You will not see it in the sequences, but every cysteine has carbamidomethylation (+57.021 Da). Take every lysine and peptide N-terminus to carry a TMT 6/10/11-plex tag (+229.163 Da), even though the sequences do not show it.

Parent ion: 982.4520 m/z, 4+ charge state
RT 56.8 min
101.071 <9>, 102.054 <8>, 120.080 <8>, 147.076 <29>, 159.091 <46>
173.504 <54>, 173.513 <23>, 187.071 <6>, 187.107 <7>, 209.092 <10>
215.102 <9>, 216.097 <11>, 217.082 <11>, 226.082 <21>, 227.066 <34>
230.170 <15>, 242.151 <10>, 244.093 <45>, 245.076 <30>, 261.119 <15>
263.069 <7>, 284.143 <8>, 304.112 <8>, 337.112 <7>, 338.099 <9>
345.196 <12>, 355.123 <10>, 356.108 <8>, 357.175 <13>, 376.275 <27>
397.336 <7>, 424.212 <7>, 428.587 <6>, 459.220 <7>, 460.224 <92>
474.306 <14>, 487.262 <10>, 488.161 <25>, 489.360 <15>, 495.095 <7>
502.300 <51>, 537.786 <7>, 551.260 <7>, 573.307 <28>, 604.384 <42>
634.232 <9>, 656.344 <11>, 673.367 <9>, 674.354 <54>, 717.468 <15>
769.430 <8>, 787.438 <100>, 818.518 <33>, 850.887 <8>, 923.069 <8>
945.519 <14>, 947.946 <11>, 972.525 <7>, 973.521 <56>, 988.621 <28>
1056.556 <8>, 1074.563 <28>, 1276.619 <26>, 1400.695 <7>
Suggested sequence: DN[+0.9840]LTLWTSDM[+15.9949]QGDGEEQNKEALQDVEDENQ (0.90)
Modified residues: deamidation on N2 and oxidation on M10; Chemical formula: C156[13C]8H254N40[15N]2O67S; Calculated monoisotopic mass: 3925.7689 Da; Error: +2.5 ppm; Backbone bonds with an ion: 11 of 29; From protein: 14-3-3 protein epsilon (YWHAE, P62258); Protein positions: 226-255; Precursor neutral mass: 3925.779 Da
What each peak is: 101.071: Imm-Q | 102.054: Imm-E | 147.076: y1+ | 159.091: Imm-W | 187.071: int(GE) | 187.107: int(DV-CO) | 215.102: int(DV) | 217.082: int(ED-CO) | 227.066: int(ED-H2O) | 230.170: intact tag | 242.151: int(LQ) | 244.093: y2-NH3+ | 245.076: int(ED) | 261.119: y2+ | 263.069: int(DM[+15.9949]) | 304.112: int(TSD) | 345.196: b1+ | 357.175: int(LQD) | 460.224: b2+ | 488.161: y4-NH3+ | 573.307: b3+ | 634.232: y5+ | 656.344: b4-H2O+ | 674.354: b4+ | 769.430: b5-H2O+ | 787.438: b5+ | 945.519: a6+ | 973.521: b6+ | 1056.556: b7-H2O+ | 1074.563: b7+ | 1276.619: b9+

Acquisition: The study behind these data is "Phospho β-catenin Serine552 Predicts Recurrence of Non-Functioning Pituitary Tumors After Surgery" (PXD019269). Species of origin: Homo sapiens. Experimental condition: material: pituitary tumour tissue; clinical group: non-functioning pituitary tumour; extract: TiO2 phosphopeptide enrichment; tmt channels: non-invasive/non-recurrent (126), invasive (127, 129), recurrent (130); fraction: bRPLC fraction 10. Proteolytic enzyme: trypsin. Setup: LTQ Orbitrap, HCD.